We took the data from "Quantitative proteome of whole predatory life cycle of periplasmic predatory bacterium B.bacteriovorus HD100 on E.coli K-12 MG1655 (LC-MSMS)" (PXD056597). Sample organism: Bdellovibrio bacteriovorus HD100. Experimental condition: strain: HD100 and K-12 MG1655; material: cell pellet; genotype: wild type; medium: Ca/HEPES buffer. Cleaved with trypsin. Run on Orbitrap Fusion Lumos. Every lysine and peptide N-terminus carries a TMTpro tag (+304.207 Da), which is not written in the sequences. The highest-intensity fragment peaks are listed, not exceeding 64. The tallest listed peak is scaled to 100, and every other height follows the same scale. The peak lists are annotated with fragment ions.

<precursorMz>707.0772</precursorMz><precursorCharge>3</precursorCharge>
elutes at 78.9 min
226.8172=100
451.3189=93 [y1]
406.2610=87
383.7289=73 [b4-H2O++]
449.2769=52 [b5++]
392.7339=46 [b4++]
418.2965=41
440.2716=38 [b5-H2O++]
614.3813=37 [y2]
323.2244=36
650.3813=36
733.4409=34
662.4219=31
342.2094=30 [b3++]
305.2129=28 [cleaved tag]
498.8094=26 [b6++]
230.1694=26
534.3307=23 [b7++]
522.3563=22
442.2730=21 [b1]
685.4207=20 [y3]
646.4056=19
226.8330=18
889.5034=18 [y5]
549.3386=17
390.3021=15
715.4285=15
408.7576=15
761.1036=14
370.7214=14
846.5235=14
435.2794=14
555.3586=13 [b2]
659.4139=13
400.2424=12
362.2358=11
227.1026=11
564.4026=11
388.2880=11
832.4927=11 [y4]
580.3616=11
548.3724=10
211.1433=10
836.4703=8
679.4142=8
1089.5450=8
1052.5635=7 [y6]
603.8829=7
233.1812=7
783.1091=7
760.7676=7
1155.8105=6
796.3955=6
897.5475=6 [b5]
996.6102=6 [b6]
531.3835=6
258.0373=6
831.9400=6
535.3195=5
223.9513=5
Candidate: HLQTLVAYGFAYK - 99%
PTMs: only the fixed ones; Chemical formula: C89[13C]14H157N19[15N]4O24; Precursor mass error: -1.2 ppm; Intensity explained: 42%; Backbone bonds with an ion: 12 of 12; Source protein: Uncharacterized protein (Bd0086, Q6MRJ3); Position in protein: 548-560; Organism: Bdellovibrio bacteriovorus; Measured neutral mass: 2118.210 Da